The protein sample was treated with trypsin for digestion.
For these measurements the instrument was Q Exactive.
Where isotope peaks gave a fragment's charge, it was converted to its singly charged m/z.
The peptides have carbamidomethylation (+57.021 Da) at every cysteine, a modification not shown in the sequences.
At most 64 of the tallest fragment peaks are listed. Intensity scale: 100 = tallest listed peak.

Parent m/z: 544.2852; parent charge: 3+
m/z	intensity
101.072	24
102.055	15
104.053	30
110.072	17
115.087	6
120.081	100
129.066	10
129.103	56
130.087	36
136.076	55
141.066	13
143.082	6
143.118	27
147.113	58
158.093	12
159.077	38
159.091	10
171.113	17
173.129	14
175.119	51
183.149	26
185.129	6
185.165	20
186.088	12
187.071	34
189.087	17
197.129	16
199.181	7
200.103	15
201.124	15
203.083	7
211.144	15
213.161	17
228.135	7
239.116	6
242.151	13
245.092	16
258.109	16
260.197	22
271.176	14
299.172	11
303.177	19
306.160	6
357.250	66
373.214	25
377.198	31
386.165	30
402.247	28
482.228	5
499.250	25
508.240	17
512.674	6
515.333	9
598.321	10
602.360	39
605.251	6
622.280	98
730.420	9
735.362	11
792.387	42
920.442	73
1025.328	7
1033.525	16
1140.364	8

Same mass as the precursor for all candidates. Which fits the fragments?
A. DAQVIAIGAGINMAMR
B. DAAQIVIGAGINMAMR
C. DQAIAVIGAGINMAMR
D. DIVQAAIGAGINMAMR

The answer is DAAQIVIGAGINMAMR, option B.

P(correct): 99%
Ions assigned: y1 (175.119), y2 (306.160), y3 (377.198), y4 (508.240), y5 (622.280), y6 (735.362), y7 (792.387), y9 (920.442), y10 (1033.525), b2 (187.071), b3 (258.109), b4 (386.165), b5 (499.250), b6 (598.321), y1-17 (158.093), y5-17 (605.251), b5-17 (482.228), a2 (159.077), int(GAG) (186.088), int(IGA) (242.151), int(IGAG) (299.172), Imm-Q (101.072), Imm-M (104.053)